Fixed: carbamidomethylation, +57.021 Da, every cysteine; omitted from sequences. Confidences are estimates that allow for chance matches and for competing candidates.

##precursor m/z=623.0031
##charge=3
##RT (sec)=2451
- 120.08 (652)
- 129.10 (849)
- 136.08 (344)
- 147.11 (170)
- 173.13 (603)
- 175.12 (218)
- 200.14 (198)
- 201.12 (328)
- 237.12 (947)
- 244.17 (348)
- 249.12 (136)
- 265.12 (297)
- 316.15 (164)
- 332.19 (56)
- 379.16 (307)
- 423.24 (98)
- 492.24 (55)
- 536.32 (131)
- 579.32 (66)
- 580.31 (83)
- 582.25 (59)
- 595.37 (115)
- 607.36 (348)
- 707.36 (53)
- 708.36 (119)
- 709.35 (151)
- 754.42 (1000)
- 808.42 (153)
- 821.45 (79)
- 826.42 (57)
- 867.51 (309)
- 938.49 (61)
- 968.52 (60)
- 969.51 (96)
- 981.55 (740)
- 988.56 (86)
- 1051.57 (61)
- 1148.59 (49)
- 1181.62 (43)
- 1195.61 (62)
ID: GKQDFLKEIVETFANK (fairly high)
Molecular formula: C85H135N21O26
Calculated mass: 1865.9887 Da
Explained intensity: 22%
Bonds covered: 5 of 15
Species: Homo sapiens
Precursor neutral mass: 1865.987 Da
Order not shown by the fragments: G1-I9, T12-F13, A14-N15
Marked peaks: 147.11 y1+ | 332.19 y3+ | 580.31 y5+ | 709.35 y6+ | 808.42 y7+ | 129.10 y1-H2O+ | 120.08 Imm-F

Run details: Sample species: Homo sapiens. Protease for the digest: trypsin. The technique used to fragment the peptides was HCD.